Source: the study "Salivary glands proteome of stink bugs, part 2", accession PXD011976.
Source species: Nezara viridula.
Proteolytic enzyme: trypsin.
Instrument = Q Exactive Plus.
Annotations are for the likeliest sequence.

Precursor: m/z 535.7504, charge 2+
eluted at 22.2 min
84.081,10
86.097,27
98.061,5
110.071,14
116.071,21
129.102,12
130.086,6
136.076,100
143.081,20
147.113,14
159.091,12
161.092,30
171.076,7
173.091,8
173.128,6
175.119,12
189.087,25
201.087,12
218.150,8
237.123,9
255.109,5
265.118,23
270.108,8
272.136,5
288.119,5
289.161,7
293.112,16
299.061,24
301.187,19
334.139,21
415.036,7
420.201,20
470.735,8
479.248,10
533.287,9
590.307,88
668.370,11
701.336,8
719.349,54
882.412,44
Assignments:
ion	m/z
immonium Y	136.076
y5	590.307
y6	719.349
y7	882.412
a2	161.092
immonium L/I	86.097
b2	189.087
int TY	265.118
b3-H2O	334.139
y3	420.201
int YE	293.112
y1	175.119
y4	533.287
int TY-CO	237.123
y6-H2O	701.336
b2-H2O	171.076
y2	289.161
y2-NH3	272.136
Hits:
* STYEGLMNR, very strong, 99%
Elemental formula: C44H71N13O16S | Precursor mass error: +0.0 ppm | Source protein: Glucosidase II subunit alpha (NEZAVI_LOCUS6375, A0A9P0H6F1) | Residues: 542-550 | Taxon: Nezara viridula | Observed mass: 1069.486 Da | Order not shown by the fragments: S1-T2